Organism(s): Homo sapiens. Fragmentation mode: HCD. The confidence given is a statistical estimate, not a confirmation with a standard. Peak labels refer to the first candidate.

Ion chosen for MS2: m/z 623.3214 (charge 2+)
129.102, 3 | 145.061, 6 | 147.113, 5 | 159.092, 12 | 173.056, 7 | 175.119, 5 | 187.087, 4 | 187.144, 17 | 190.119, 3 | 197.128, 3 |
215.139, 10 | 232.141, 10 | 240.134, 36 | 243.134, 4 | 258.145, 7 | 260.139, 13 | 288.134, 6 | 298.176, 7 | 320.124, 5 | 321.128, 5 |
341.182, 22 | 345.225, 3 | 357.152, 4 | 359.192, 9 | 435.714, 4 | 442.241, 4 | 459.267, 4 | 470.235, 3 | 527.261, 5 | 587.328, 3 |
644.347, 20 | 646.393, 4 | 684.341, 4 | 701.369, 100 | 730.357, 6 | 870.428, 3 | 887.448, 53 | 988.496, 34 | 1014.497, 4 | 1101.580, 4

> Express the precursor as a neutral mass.
The expression (m/z − 1.00728) × 2 evaluates to 1244.628 Da.

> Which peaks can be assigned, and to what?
{"y_1": 175.119, "y_2": 232.141, "y_3": 345.225, "y_4": 459.267, "y_5": 587.328, "y_6": 644.347, "y_7": 701.369, "y_8": 887.448, "y_9": 988.496, "y_10": 1101.580, "b_1": 145.061, "b_2": 258.145, "b_3": 359.192, "b_9": 1014.497, "y_4-NH3": 442.241, "y_7-NH3": 684.341, "y_8-NH3": 870.428, "y_8-NH3++": 435.714, "b_2-H2O": 240.134, "b_3-H2O": 341.182, "b_4-H2O": 527.261, "internal-IT-CO": 187.144, "internal-IT-H2O": 197.128, "internal-IT": 215.139, "internal-TW-CO": 260.139, "internal-TW": 288.134, "internal-GGQN": 357.152, "Imm-W": 159.092}

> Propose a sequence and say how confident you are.
(carb)-TITWGGQNIGR (99%)

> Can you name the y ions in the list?
y1, y2, y3, y4, y5, y6, y7, y8, y9 and y10.

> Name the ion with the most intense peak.
The signal at m/z 701.369 is annotated y_7: the last 7 residues (GGQNIGR), charge 1+.

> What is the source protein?
Filamin-A (FLNA, P21333), residues 553 to 563.